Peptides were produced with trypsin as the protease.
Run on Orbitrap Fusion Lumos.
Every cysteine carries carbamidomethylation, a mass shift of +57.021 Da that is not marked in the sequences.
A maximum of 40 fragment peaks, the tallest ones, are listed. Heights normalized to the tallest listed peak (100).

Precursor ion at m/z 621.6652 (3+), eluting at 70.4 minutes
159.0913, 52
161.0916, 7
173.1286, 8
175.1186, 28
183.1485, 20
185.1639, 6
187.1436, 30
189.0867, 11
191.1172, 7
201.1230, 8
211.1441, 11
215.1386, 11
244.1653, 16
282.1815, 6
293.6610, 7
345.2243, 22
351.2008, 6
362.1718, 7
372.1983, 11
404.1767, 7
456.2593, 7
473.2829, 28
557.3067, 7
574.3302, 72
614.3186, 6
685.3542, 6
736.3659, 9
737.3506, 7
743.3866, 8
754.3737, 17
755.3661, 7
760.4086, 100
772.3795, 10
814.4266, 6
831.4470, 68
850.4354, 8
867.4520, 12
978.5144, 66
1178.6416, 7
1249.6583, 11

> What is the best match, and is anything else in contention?
TSTNPIASIFAWTQGLR, 0.99

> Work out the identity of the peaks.
175.1186 = y1; 345.2243 = y3; 473.2829 = y4; 574.3302 = y5; 760.4086 = y6; 831.4470 = y7; 978.5144 = y8; 1249.6583 = y11; 189.0867 = b2; 404.1767 = b4; 614.3186 = b6; 685.3542 = b7; 772.3795 = b8; 456.2593 = y4-NH3; 557.3067 = y5-NH3; 743.3866 = y6-NH3; 372.1983 = y6-NH3 2+; 814.4266 = y7-NH3; 754.3737 = b8-H2O; 867.4520 = b9-H2O; 161.0916 = a2; 173.1286 = internal SI-CO; 183.1485 = internal PI-CO; 201.1230 = internal SI; 211.1441 = internal PI; 282.1815 = internal PIA; 159.0913 = immonium W

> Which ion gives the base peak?
Ion: y6. m/z: 760.4086. Corresponds to the last 6 residues (WTQGLR), charge 1+.